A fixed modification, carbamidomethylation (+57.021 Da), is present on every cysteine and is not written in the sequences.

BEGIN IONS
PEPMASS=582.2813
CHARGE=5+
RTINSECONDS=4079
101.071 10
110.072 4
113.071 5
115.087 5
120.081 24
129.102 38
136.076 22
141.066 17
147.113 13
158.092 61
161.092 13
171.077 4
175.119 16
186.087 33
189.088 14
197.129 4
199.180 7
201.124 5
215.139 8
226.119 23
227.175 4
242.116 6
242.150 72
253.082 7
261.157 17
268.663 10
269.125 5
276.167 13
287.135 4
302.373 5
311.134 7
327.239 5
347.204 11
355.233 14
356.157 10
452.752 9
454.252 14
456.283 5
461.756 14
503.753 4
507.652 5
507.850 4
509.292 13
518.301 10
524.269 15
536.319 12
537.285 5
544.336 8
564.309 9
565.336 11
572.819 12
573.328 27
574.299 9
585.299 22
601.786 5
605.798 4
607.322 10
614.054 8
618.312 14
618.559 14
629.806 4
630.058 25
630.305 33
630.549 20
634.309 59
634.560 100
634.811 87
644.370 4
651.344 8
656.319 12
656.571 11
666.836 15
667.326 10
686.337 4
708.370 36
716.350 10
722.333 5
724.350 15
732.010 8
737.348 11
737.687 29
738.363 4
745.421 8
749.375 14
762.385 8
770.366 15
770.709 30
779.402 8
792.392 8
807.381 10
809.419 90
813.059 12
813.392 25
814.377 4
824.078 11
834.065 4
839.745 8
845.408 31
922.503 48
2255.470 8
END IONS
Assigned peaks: {"158.092": "a2", "129.102": "y1-H2O", "186.087": "b2", "845.408": "y20 3+", "813.392": "y19 3+ 13C", "120.081": "Imm-F", "136.076": "Imm-Y", "585.299": "y9 2+", "261.157": "y2", "724.350": "y11 2+", "770.366": "y18 3+", "666.836": "y10 2+", "454.252": "y7 2+", "147.113": "y1", "536.319": "y4", "813.059": "y19 3+", "737.348": "y17 3+", "268.663": "y4 2+", "356.157": "b4-H2O", "101.071": "Imm-Q", "651.344": "y5", "762.385": "y6-NH3", "779.402": "y6", "269.125": "b3-H2O", "722.333": "b13-NH3 2+", "287.135": "b3"}
Assignment: NATSPQVQRPSFM[Oxidation]DYFDKQDFKNK
Reliability: 99%
Formula: C128H191N35O41S
Monoisotopic mass: 2906.3657 Da
Precursor error: +1.5 ppm
Backbone bonds with an ion: 15 of 23
Taxon: Homo sapiens

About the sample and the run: Source species: Homo sapiens. Conditions of this sample: material: cultured breast cancer cells. Proteolysis: trypsin. Dissociation method: HCD.